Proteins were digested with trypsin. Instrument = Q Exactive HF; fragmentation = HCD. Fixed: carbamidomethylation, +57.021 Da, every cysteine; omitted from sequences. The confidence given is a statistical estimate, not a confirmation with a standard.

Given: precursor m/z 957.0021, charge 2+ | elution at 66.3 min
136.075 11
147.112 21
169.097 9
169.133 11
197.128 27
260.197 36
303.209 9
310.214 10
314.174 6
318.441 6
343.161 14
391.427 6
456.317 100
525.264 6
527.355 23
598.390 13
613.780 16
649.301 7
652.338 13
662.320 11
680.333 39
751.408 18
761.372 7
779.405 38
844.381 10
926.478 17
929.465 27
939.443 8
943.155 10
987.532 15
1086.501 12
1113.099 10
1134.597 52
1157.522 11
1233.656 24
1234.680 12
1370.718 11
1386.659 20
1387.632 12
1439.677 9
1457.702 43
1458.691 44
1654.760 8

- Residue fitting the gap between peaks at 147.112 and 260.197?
  That is a gap of 113.085, so it matches leucine or isoleucine (L/I) (residue mass 113.084).

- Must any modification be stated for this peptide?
  No.

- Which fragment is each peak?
  147.112 (y1), 169.097 (internal AP), 169.133 (internal PV-28), 197.128 (internal PV), 260.197 (y2), 310.214 (internal PVI), 343.161 (b4), 456.317 (y4), 525.264 (b6-18), 527.355 (y5), 598.390 (y6), 613.780 (b12-18(2+)), 649.301 (b13-18(2+)), 652.338 (a7), 662.320 (b7-18), 680.333 (b7), 751.408 (a8), 779.405 (b8), 926.478 (b9), 987.532 (y10), 1086.501 (b10), 1134.597 (y11), 1157.522 (b11), 1233.656 (y12), 1370.718 (y13), 1386.659 (b14), 1439.677 (b15-18), 1457.702 (b15)

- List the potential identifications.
  VGADLSHVFCASAAAPVIK - secure